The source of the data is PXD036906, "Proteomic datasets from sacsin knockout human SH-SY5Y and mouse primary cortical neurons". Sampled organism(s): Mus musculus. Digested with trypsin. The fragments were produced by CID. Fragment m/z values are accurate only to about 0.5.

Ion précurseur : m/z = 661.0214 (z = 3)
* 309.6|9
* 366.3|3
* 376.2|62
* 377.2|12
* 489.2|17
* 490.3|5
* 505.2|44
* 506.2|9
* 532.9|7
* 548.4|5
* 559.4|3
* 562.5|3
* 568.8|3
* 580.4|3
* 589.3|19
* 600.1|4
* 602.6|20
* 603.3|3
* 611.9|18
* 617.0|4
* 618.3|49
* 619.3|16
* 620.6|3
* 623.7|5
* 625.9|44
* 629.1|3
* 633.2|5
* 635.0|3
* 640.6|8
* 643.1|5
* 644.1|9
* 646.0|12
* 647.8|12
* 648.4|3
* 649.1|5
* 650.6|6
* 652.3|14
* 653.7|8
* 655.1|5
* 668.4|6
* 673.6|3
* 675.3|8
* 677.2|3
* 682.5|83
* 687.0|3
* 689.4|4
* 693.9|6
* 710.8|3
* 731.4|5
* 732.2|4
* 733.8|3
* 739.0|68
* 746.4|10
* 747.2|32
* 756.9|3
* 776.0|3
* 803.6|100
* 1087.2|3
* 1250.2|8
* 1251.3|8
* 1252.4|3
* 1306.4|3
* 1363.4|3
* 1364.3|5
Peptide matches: {"GPGIYEDLQNYILEK(+229.16)": 0.99}
Modifications: a TMT 6/10/11-plex tag on K15; Theoretical neutral mass: 1980.0407 Da; Error: +0.8 ppm; Backbone bonds with an ion: 6 of 14; From protein: Thioredoxin-related transmembrane protein 4 (Tmx4, Q8C0L0); Protein positions: 120-134; Observed mass: 1980.042 Da; Order not fixed by the main ion series: G1-Y5, E6-L8, Q9-Y11
Peak annotations:
* 309.6|9 = y3(2+)
* 366.3|3 = y4(2+)
* 376.2|62 = y1
* 377.2|12 = y1 M+1
* 489.2|17 = ?
* 490.3|5 = ?
* 505.2|44 = y2
* 506.2|9 = y2 M+1
* 532.9|7 = ?
* 548.4|5 = ?
* 559.4|3 = ?
* 562.5|3 = ?
* 568.8|3 = y7(2+)
* 580.4|3 = ?
* 589.3|19 = ?
* 600.1|4 = ?
* 602.6|20 = ?
* 603.3|3 = ?
* 611.9|18 = ?
* 617.0|4 = ?
* 618.3|49 = y3
* 619.3|16 = y3 M+1
* 620.6|3 = ?
* 623.7|5 = ?
* 625.9|44 = b11(2+) or y8(2+)
* 629.1|3 = ?
* 633.2|5 = ?
* 635.0|3 = ?
* 640.6|8 = ?
* 643.1|5 = ?
* 644.1|9 = ?
* 646.0|12 = ?
* 647.8|12 = ?
* 648.4|3 = ?
* 649.1|5 = ?
* 650.6|6 = ?
* 652.3|14 = ?
* 653.7|8 = ?
* 655.1|5 = ?
* 668.4|6 = ?
* 673.6|3 = ?
* 675.3|8 = ?
* 677.2|3 = ?
* 682.5|83 = b12(2+)
* 687.0|3 = ?
* 689.4|4 = ?
* 693.9|6 = ?
* 710.8|3 = ?
* 731.4|5 = y4
* 732.2|4 = ?
* 733.8|3 = ?
* 739.0|68 = b13(2+)
* 746.4|10 = ?
* 747.2|32 = y10(2+)
* 756.9|3 = ?
* 776.0|3 = ?
* 803.6|100 = b14(2+)
* 1087.2|3 = ?
* 1250.2|8 = ?
* 1251.3|8 = ?
* 1252.4|3 = ?
* 1306.4|3 = ?
* 1363.4|3 = ?
* 1364.3|5 = ?